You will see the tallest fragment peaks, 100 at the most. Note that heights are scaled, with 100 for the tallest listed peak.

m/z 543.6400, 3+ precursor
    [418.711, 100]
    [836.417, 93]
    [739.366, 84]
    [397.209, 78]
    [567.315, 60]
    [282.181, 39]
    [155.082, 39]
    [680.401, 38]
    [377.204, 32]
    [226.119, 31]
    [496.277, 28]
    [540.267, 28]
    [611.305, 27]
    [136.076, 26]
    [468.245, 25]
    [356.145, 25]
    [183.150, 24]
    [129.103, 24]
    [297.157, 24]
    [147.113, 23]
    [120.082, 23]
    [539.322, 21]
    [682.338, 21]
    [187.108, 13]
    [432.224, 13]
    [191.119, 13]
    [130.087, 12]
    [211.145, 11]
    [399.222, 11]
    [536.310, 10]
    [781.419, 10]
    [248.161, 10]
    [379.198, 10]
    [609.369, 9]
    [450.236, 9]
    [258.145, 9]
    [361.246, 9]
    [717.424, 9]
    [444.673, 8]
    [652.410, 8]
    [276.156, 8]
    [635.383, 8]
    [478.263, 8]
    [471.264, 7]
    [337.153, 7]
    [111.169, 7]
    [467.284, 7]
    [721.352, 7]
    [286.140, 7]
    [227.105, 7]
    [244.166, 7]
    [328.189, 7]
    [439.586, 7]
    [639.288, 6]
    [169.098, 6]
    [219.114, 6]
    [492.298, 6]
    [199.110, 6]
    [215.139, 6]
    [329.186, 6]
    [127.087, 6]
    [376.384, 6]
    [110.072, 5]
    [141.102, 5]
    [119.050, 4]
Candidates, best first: {"APIADVILPGAAYTEK": "good, 90%"}
Mods: none
Precursor error: +9.8 ppm
Intensity explained: 77%
Source protein: NADH-ubiquinone oxidoreductase 75 kDa subunit, mitochondrial (NDUFS1, P28331)
Order taken from the database: A1-P2, A4-D5
Peak labels: 147.113 y1 +K, 276.156 y2 +E, 377.204 y3 +T, 540.267 y4 +Y, 611.305 y5 +A, 682.338 y6 +A, 739.366 y7 +G, 836.417 y8 +P, 418.711 y8^2, 169.098 b2 +AP, 282.181 b3 +I, 468.245 b5 +AD, 567.315 b6 +V, 680.401 b7 +I, 129.103 y1-H2O, 130.087 y1-NH3, 258.145 y2-H2O, 721.352 y7-H2O, 450.236 b5-H2O, 141.102 a2, 539.322 a6, 127.087 int PG-CO, 155.082 int PG, 183.150 int PI-CO, 211.145 int PI, 226.119 int PGA, 286.140 int ADV, 297.157 int PGAA, 328.189 int DVI, 397.209 int PIAD, 399.222 int IADV, 496.277 int PIADV, 136.076 imm(Y)

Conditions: Organism: Homo sapiens. The spectra were recorded with HCD fragmentation.